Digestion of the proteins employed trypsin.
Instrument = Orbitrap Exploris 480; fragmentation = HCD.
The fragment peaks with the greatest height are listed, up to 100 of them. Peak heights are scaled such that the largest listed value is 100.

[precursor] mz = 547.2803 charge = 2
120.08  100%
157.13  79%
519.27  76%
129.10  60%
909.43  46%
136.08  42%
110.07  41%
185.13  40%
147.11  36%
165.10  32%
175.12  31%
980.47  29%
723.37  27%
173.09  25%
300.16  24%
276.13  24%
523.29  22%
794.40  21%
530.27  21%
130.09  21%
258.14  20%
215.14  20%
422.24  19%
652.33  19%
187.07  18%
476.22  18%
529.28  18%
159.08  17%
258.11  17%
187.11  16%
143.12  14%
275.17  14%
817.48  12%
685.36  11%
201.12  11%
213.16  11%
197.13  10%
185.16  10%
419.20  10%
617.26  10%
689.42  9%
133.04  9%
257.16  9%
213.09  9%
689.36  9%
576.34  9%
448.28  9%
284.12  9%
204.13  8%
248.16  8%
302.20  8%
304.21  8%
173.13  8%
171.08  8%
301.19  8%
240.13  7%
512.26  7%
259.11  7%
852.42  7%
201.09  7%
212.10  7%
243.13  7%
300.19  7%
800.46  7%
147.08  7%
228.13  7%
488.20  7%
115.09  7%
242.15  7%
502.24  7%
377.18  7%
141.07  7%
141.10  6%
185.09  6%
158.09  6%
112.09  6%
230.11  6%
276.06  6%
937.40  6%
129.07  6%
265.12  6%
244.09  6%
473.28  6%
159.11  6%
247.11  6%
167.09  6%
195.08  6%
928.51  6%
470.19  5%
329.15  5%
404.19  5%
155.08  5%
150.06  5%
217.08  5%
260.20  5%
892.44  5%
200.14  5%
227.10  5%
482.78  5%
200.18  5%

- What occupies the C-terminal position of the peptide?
  Lysine, symbol K.

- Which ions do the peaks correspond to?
  120.08 (immonium F), 129.10 (y1-H2O), 130.09 (y1-NH3), 147.11 (y1), 157.13 (a2), 185.13 (b2), 257.16 (y2-H2O), 258.11 (int. ADA), 258.14 (y2-NH3), 275.17 (y2), 300.16 (b3), 329.15 (int. ADAA), 377.18 (int. TFQ), 422.24 (y3), 523.29 (y4), 652.33 (y5), 723.37 (y6), 794.40 (y7), 909.43 (y8), 980.47 (y9)

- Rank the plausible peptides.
  LADAAETFQK
Certainty: 0.99
Alternative assignments: none in contention

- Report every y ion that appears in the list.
  y1, y2, y3, y4, y5, y6, y7, y8 and y9.